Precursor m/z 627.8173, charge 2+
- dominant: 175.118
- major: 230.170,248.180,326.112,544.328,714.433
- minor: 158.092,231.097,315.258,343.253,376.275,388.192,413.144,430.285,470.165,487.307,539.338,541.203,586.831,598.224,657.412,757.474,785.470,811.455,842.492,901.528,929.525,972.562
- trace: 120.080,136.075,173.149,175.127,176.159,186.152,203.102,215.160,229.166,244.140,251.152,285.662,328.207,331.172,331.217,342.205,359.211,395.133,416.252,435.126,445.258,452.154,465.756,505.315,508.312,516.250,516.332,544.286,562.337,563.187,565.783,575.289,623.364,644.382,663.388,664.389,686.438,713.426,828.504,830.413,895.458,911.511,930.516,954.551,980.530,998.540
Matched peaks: 158.092 is y1-17, 175.118 is y1, 230.170 is intact tag, 315.258 is a1, 326.112 is y2, 343.253 is b1, 395.133 is y3-18, 413.144 is y3, 430.285 is b2, 452.154 is y4-18, 470.165 is y4, 487.307 is b3, 516.332 is a4, 541.203 is y5, 544.328 is b4, 598.224 is y6, 657.412 is b5, 686.438 is a6, 714.433 is b6, 757.474 is a7, 785.470 is b7, 842.492 is b8, 901.528 is a9, 911.511 is b9-18, 929.525 is b9
Rank 1: (tmt)-LSGGLGAGSC(triox)R
Confidence: very likely, 90%
Also possible: none found
Modified residues: a TMT 6/10/11-plex tag on the N-terminus and trioxidation on C10
Formula: C46[13C]4H88N15[15N]O19S
Calculated monoisotopic mass: 1253.6237 Da
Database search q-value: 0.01
From protein: Keratin, type I cytoskeletal 17 (KRT17, Q04695)
Residues: 31-41
Precursor neutral mass: 1253.620 Da
Stretches of unproven order: none

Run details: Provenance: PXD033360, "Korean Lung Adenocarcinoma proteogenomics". The analysed material came from Homo sapiens. Sample conditions: material: lung tissue; clinical group: never-smoker lung adenocarcinoma without EGFR or ALK alteration; extract: tryptic peptides, high-pH reversed-phase fraction, global proteome; fraction: 20. Cleavage enzyme: trypsin. The spectra come from Q Exactive, and fragmentation was by HCD.